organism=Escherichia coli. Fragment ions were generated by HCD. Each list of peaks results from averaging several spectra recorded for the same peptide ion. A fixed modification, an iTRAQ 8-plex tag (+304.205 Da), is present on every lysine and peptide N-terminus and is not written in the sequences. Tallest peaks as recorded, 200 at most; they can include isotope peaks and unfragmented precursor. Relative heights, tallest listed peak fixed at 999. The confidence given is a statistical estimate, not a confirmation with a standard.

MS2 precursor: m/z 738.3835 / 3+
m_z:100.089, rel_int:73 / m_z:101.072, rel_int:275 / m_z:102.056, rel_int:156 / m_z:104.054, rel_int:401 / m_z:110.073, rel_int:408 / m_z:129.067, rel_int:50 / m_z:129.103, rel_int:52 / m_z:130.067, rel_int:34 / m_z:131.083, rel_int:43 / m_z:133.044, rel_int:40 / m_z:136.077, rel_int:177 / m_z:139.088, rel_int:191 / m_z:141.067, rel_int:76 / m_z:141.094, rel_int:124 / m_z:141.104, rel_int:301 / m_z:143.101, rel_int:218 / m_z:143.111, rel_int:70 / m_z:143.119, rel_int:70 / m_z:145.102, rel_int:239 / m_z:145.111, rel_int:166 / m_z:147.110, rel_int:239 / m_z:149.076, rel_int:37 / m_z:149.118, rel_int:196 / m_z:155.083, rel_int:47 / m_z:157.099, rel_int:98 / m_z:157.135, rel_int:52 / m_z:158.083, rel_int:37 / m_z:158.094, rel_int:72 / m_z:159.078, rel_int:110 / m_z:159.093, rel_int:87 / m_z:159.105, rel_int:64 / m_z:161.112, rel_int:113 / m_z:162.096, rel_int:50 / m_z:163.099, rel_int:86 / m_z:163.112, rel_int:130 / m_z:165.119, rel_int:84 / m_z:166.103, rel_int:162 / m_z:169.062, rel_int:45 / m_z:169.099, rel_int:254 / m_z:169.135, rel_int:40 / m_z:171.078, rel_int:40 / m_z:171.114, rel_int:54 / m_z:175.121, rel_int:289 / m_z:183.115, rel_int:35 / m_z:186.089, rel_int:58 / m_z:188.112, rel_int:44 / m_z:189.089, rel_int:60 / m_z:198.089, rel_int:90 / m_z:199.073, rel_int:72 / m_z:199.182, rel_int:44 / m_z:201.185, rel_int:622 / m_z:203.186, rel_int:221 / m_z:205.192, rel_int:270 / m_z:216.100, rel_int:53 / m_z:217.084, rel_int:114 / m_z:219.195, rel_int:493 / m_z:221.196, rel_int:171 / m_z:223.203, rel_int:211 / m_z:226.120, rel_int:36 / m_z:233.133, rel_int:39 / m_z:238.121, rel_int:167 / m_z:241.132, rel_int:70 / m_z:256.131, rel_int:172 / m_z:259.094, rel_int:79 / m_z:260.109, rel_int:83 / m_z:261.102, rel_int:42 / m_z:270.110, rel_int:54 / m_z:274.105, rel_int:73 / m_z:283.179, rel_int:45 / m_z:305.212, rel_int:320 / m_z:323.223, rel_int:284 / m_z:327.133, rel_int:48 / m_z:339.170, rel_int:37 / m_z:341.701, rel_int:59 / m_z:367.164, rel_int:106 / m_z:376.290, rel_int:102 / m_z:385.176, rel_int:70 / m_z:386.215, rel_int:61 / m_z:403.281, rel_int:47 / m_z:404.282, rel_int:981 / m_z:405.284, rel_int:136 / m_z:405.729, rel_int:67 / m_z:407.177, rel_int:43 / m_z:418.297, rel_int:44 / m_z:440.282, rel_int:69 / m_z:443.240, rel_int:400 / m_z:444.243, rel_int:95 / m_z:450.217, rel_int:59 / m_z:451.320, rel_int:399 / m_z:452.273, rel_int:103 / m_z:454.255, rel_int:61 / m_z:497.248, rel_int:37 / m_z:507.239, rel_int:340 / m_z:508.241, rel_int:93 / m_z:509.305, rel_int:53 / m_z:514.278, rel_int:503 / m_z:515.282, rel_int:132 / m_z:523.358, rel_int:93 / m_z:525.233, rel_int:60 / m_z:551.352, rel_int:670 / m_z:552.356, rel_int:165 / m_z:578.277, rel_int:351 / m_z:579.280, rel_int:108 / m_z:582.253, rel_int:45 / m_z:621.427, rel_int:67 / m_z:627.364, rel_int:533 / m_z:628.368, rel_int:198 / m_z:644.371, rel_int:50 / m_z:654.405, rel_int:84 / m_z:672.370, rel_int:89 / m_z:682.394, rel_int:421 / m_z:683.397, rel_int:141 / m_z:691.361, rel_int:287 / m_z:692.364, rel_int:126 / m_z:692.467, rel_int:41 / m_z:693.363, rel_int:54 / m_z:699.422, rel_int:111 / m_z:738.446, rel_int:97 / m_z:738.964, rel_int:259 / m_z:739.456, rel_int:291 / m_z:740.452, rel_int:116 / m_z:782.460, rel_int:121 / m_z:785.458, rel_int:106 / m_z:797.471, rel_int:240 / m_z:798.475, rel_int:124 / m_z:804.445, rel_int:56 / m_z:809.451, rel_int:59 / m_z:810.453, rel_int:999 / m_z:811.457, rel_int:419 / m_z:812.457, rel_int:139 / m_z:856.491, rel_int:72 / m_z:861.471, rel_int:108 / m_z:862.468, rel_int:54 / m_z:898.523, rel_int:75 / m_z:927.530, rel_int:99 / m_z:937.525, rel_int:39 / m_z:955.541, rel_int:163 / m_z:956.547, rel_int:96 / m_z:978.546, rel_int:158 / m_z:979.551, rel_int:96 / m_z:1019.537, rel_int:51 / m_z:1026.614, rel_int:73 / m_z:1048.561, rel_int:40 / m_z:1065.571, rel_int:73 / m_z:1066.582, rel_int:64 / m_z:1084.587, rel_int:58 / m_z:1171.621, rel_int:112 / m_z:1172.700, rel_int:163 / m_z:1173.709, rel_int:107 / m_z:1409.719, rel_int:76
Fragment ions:
- y1, 175.121
- y4, 450.217
- y5, 507.239
- y6, 578.277
- y7, 691.361
- y8, 804.445
- y9, 861.471
- y11, 1019.537
- b1, 404.282
- b2, 551.352
- b3, 682.394
- b4, 810.453
- b6, 978.546
- b7, 1065.571
- b11, 1409.719
- y1-NH3, 158.094
- y4-CH4SO, 386.215
- y5-CH4SO, 443.240
- y6-CH4SO, 514.278
- y7-CH4SO, 627.364
- y8-CH4SO, 740.452
- y9-CH4SO, 797.471
- y10-CH4SO, 898.523
- y11-CH4SO, 955.541
- y12-CH4SO, 1084.587
- y13-CH4SO, 1171.621
- b7-NH3, 1048.561
- a1, 376.290
- a2, 523.358
- a3, 654.405
- a4, 782.460
- internal AGG, 186.089
- internal GTG-H2O, 198.089
- internal GTG, 216.100
- internal PAS-H2O, 238.121
- internal PAS, 256.131
- internal SEG, 274.105
- internal PASE, 385.176
- internal FMQ, 407.177
- immonium Q, 101.072
- immonium E, 102.056
- immonium M, 104.054
- intact tag, 305.212
- b1 isotope, 405.284
- y5-CH4SO isotope, 444.243
- y5 isotope, 508.241
- y6-CH4SO isotope, 515.282
- b2 isotope, 552.356
- y6 isotope, 579.280
- y7-CH4SO isotope, 628.368
- b3 isotope, 683.397
- y7 isotope, 692.364
- y7 2nd isotope, 693.363
- y9-CH4SO isotope, 798.475
- b4 isotope, 811.457
- b4 2nd isotope, 812.457
- y9 isotope, 862.468
- y11-CH4SO isotope, 956.547
- b6 isotope, 979.551
- b7 isotope, 1066.582
ID: VFMQPASEGTGIIAGGAM[Oxidation]R
Confidence in the match: almost certain
Also possible: none close
Elemental formula: C88[13C]7H157N26[15N]O29S2; Calculated monoisotopic mass: 2212.1287 Da; From protein: Small ribosomal subunit protein uS5 (rpsE, P0A7W1); Organism: Escherichia coli; Stretches of unproven order: P5-A6, G9-T10, G16-M18